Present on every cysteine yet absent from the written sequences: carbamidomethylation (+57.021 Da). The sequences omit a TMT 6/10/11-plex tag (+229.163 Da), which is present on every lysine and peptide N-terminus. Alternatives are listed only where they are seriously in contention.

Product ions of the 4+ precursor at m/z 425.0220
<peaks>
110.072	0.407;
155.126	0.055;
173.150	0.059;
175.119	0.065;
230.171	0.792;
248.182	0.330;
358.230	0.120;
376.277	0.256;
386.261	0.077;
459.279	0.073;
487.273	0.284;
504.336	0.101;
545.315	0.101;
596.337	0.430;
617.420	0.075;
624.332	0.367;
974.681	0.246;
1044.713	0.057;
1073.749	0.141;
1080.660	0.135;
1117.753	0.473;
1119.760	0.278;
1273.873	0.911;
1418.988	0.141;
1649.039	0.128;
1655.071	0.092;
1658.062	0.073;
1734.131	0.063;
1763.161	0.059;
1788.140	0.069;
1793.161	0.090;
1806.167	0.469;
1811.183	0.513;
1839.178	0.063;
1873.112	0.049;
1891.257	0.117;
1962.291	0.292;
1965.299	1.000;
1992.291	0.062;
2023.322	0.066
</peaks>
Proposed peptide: QEHVKLQK
Estimated probability: 0.99
Modifications: only the fixed ones
Chemical formula: C68[13C]12H136N17[15N]3O19
Monoisotopic mass: 1696.0604 Da
Error: -0.9 ppm
Explained intensity: 37%
Backbone bonds with an ion: 7 of 7
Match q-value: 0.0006
From protein: Dynactin subunit 1 (DCTN1, Q14203)
Protein positions: 386-393
Peak assignments:
- 376.277: y(1)
- 504.336: y(2)
- 617.420: y(3)
- 974.681: y(4)
- 1073.749: y(5)
- 358.230: b(1)
- 487.273: b(2)
- 624.332: b(3)
- 1080.660: b(5)
- 459.279: a(2)
- 596.337: a(3)
- 110.072: H immonium
- 230.171: intact tag

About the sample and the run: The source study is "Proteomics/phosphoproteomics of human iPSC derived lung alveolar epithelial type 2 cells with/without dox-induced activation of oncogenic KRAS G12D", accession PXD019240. The analysed material came from Homo sapiens. Conditions of this sample: strain: iPSC line with NKX2-1 GFP and SFTPC tdTomato reporters; material: iPSC-derived alveolar epithelial type 2 cells; genotype: doxycycline-inducible KRAS G12D in AAVS1; extract: whole proteome; tmt mix: doxycycline vs vehicle. The peptides result from digestion with trypsin. The instrument was Q Exactive HF-X. These are deconvoluted peaks, so an ion of higher charge, the precursor included, can appear at its 1+ m/z.